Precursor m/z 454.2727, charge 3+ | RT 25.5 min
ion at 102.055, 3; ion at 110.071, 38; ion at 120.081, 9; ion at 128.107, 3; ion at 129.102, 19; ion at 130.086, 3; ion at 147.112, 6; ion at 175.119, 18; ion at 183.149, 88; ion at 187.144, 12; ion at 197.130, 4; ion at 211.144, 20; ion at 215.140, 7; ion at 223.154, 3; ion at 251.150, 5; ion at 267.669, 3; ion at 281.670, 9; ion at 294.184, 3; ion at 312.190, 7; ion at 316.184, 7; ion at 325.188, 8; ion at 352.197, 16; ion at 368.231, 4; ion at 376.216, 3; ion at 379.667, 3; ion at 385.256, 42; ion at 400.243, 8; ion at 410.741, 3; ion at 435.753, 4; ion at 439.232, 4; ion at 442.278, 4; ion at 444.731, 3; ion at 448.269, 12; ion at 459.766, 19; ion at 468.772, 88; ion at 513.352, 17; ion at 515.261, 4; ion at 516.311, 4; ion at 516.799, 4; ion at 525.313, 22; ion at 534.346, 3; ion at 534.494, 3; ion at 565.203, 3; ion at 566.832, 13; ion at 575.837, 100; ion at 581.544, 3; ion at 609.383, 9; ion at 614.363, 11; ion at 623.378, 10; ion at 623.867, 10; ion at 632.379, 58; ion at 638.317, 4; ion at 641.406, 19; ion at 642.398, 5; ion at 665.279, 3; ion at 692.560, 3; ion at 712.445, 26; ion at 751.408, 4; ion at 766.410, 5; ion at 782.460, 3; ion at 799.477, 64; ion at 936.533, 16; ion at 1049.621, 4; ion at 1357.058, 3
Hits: {"PITLHSAQKPLR": 0.99}
Mods: none | Molecular formula: C61H105N19O16 | Precursor error: -1.8 ppm | Matched intensity: 86% | Bonds covered: 10 of 11 | From protein: Choline dehydrogenase, mitochondrial (CHDH, Q8NE62) | Precursor neutral mass: 1359.796 Da | Order not fixed by the main ion series: P10-L11
Ion assignments:
imm(H)	110.071
y1	175.119
a2	183.149
IT-CO internal	187.144
IT-H2O internal	197.130
b2	211.144
IT internal	215.140
LH-CO internal	223.154
LH internal	251.150
b5²⁺	281.670
b3-H2O	294.184
b3	312.190
b6-H2O²⁺	316.184
b6²⁺	325.188
TLH internal	352.197
y3-NH3	368.231
y3	385.256
y7²⁺	400.243
TLHS internal	439.232
precursor-H2O³⁺	448.269
y8-H2O²⁺	459.766
y8²⁺	468.772
y4	513.352
y9-H2O²⁺	516.311
y9-NH3²⁺	516.799
y9²⁺	525.313
y10-H2O²⁺	566.832
y10²⁺	575.837
y11-H2O²⁺	623.378
y11-NH3²⁺	623.867
y11²⁺	632.379
y5	641.406
y6	712.445
y7	799.477
y8	936.533
y9	1049.621

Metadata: Sample: Homo sapiens. The digesting enzyme was trypsin. The fragmentation method was HCD.